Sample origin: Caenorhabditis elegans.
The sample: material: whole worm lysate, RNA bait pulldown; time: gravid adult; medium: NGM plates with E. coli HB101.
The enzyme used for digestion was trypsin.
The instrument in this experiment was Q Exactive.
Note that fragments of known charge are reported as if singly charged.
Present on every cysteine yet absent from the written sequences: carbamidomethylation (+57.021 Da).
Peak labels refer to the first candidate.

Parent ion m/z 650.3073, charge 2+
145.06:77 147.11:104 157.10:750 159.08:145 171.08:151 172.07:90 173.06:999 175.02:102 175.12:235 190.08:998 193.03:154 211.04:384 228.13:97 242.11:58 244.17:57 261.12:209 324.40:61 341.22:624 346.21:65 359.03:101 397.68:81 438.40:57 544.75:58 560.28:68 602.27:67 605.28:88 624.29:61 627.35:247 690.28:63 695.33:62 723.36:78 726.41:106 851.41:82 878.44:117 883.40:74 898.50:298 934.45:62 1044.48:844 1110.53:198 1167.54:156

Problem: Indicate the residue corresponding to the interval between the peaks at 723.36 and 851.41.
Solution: A difference of 128.05 is observed; it matches glutamine (Q), residue mass 128.06.

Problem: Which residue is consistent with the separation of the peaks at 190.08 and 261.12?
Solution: Difference 71.04, in line with alanine (A) (residue mass 71.04).

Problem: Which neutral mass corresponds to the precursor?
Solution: 1298.600 Da [(m/z − 1.00728) × 2].

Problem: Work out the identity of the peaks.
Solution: 190.08 is y2 +GN, 261.12 is y3 +A, 157.10 is b2 +GV, 228.13 is b3 +A, 723.36 is b7, 851.41 is b8 +Q, 1110.53 is b11 +TSA, 1167.54 is b12 +G, 172.07 is y2-H2O, 173.06 is y2-NH3, 934.45 is b9-H2O, 159.08 is internal-SA, 624.29 is internal-PNHFQ

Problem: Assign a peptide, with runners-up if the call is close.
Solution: {"GVAPNHFQTSAGN": "confident"}

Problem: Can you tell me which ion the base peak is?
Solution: The peak at m/z 173.06 is assigned to y2-NH3, which represents the last 2 residues (GN), charge 1+ after loss of ammonia.